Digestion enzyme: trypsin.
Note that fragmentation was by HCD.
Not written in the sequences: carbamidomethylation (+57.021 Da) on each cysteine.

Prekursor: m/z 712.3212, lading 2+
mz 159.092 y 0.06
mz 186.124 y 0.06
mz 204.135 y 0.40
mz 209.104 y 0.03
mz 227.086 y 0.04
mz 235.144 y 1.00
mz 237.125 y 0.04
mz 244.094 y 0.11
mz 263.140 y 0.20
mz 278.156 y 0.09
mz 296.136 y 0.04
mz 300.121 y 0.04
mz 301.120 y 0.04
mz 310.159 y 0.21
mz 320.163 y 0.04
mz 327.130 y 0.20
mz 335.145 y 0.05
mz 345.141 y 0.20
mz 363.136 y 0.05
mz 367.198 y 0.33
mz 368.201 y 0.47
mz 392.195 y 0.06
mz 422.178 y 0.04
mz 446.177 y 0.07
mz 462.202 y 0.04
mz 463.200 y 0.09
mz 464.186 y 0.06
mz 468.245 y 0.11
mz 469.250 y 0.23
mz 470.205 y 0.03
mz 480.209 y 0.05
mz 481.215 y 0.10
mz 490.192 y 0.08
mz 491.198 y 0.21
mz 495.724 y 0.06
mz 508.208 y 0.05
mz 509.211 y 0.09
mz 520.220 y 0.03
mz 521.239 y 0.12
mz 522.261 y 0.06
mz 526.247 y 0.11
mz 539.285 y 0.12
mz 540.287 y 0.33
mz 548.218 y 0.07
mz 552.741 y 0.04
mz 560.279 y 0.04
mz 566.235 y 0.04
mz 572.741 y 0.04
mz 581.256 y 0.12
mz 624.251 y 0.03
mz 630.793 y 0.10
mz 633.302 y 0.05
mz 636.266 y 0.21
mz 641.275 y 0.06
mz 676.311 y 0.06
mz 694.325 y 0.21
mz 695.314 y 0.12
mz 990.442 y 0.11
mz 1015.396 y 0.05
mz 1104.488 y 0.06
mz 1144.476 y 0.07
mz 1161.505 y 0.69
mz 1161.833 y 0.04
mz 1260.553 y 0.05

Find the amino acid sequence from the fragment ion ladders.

The 2+ precursor at m/z 712.3212 corresponds to a neutral mass of 1422.628 Da.

y ions: C-terminus first, starting mass water plus a proton (19.018):
y2 278.156: +259.138 = possibly K + M
y3 392.195: +114.039 = N
y4 521.239: +129.044 = E
y5 636.266: +115.027 = D
y6 990.442: +354.176 = K(+226.08)
y7 1104.488: +114.046 = N
y8 1161.505: +57.017 = G
The gap from the last y ion to the whole peptide (MH+) is 262.13, which corresponds to possibly V + Y

Series: b; read from: N-terminus; start: a proton (1.007):
b2 263.140: +262.133 = possibly V + Y
b3 320.163: +57.023 = G

Combined: [262.133]GNK[+226.0776]DEN[259.138]. These steps give only the mass of each gap.

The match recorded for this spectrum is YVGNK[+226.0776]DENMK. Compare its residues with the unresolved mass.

The gap of 262.133 is YV, calculated 262.132.
The gap of 259.138 is MK, calculated 259.135.
Whole peptide: calculated 1422.627 Da, measured 1422.628.

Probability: 90%
Interpreted peaks: y(2)+ (278.156) | y(3)+ (392.195) | y(4)+ (521.239) | y(5)+ (636.266) | y(6)+ (990.442) | y(6)++ (495.724) | y(7)+ (1104.488) | y(7)++ (552.741) | y(8)+ (1161.505) | y(8)++ (581.256) | y(9)+ (1260.553) | y(9)++ (630.793) | b(2)+ (263.140) | b(3)+ (320.163) | y(8)-NH3+ (1144.476) | y(8)-NH3++ (572.741) | b(7)-NH3++ (508.208) | a(2)+ (235.144) | internal GNK[+226.0776] (526.247) | internal GNK[+226.0776]D (641.275)